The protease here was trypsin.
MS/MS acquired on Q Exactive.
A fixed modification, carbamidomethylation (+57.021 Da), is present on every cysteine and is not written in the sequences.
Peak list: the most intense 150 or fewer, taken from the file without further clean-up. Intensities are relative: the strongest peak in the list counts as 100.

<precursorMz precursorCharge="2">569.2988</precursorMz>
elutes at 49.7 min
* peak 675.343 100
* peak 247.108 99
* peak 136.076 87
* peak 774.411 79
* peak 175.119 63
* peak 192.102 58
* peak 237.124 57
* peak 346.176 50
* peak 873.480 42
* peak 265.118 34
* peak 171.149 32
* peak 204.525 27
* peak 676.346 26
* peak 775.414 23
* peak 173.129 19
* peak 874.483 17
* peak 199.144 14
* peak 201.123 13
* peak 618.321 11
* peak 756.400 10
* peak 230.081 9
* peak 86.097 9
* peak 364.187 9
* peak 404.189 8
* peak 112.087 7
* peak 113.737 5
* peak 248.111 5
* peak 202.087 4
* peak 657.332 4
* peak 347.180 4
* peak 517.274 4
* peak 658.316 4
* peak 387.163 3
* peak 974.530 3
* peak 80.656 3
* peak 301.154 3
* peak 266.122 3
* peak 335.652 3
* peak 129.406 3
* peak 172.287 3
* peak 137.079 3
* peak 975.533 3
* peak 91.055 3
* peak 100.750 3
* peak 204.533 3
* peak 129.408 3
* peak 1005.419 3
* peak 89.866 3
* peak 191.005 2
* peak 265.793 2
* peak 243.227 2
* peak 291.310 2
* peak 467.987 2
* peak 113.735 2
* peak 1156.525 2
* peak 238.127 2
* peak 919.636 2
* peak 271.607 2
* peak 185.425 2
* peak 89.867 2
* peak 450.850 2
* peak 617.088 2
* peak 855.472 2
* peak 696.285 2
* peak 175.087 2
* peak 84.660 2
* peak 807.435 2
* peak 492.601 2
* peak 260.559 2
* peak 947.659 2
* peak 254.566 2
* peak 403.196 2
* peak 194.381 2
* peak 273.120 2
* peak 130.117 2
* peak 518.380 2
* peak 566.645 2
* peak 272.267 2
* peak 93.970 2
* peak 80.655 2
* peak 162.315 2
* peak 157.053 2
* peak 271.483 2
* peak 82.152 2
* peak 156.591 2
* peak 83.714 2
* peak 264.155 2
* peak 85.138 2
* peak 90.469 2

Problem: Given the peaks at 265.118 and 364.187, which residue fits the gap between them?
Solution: It works out to 99.069, which fits valine (V) (residue mass 99.068).

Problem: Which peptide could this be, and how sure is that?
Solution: YTVVGTLNDR
Estimated confidence: 0.99
Lower-ranked matches: none in contention

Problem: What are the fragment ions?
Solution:
  86.097 imm L/I
  112.087 imm R-NH3
  136.076 imm Y
  137.079 imm Y M+1
  171.149 internal VV-CO
  173.129 internal TV-CO
  175.119 y1
  199.144 internal VV
  201.123 internal TV
  237.124 a2
  238.127 a2 M+1
  247.108 b2-H2O
  248.111 b2-H2O M+1
  265.118 b2
  266.122 b2 M+1
  273.120 y2-NH3
  301.154 y5-NH3(2+)
  346.176 b3-H2O
  347.180 b3-H2O M+1
  364.187 b3
  387.163 y3-NH3
  404.189 y3
  517.274 y4
  618.321 y5
  657.332 y6-H2O
  658.316 y6-NH3
  675.343 y6
  676.346 y6 M+1
  756.400 y7-H2O
  774.411 y7
  775.414 y7 M+1
  855.472 y8-H2O
  873.480 y8
  874.483 y8 M+1
  974.530 y9
  975.533 y9 M+1

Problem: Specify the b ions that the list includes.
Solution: b2 and b3.

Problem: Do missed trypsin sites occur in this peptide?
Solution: No, none.